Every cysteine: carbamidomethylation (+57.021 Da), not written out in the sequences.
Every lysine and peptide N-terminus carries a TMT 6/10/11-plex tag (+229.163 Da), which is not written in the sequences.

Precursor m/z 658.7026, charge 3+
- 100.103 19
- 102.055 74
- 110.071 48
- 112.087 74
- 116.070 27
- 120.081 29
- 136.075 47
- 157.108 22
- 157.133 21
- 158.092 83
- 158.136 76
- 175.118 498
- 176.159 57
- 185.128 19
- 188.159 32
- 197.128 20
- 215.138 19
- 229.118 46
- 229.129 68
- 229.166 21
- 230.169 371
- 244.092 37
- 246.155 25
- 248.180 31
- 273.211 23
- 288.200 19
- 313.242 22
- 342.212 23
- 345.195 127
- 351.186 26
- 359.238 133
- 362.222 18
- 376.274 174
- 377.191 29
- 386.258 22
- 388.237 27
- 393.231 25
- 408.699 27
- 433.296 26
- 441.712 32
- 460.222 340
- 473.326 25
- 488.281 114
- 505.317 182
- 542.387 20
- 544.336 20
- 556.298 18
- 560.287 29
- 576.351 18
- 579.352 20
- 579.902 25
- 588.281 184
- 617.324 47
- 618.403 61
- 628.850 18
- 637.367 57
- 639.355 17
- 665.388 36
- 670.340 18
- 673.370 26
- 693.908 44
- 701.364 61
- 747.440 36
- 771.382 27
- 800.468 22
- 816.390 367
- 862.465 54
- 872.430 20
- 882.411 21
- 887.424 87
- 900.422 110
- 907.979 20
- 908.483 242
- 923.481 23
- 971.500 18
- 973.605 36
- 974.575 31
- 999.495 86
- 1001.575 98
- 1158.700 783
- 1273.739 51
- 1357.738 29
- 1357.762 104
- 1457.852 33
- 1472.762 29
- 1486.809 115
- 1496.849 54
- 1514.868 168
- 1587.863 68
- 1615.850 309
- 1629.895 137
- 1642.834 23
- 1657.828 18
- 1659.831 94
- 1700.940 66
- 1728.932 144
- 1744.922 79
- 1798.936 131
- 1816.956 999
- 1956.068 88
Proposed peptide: DDQIDALKEELAR
Estimated probability: 0.99
Not ruled out: none close
Calculated mass: 1973.0835 Da; Mass error: +1.2 ppm; Matched intensity: 58%; Bond coverage: 12 of 12; Protein match: Uncharacterized protein (NEMVEDRAFT_v1g246748, A7SQE6); Protein's organism: Nematostella vectensis
Labelled peaks: 102.055 -> E immonium, 112.087 -> R-NH3 immonium, 157.108 -> y1-H2O+, 157.133 -> internal-AL-CO, 158.092 -> y1-NH3+, 175.118 -> y1+, 185.128 -> internal-AL, 229.118 -> internal-ID, 229.129 -> y2-NH3+, 230.169 -> intact tag, 244.092 -> internal-DQ, 246.155 -> y2+, 342.212 -> y3-NH3+, 345.195 -> b1+, 359.238 -> y3+, 460.222 -> b2+, 488.281 -> y4+, 542.387 -> internal-ALK, 544.336 -> y7++, 560.287 -> a3+, 588.281 -> b3+, 617.324 -> y5+, 628.850 -> y9-NH3++, 637.367 -> y9++, 673.370 -> a4+, 693.908 -> y10++, 701.364 -> b4+, 816.390 -> b5+, 887.424 -> b6+, 974.575 -> y6+, 1158.700 -> y8+, 1357.762 -> b8+, 1486.809 -> b9+, 1496.849 -> y11-H2O+, 1514.868 -> y11+, 1587.863 -> a10+, 1615.850 -> b10+, 1629.895 -> y12+, 1700.940 -> a11+, 1728.932 -> b11+

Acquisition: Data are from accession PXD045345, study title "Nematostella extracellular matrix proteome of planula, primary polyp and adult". The sample comes from Nematostella vectensis. The peptides result from digestion with trypsin. The peptides were measured on Q Exactive.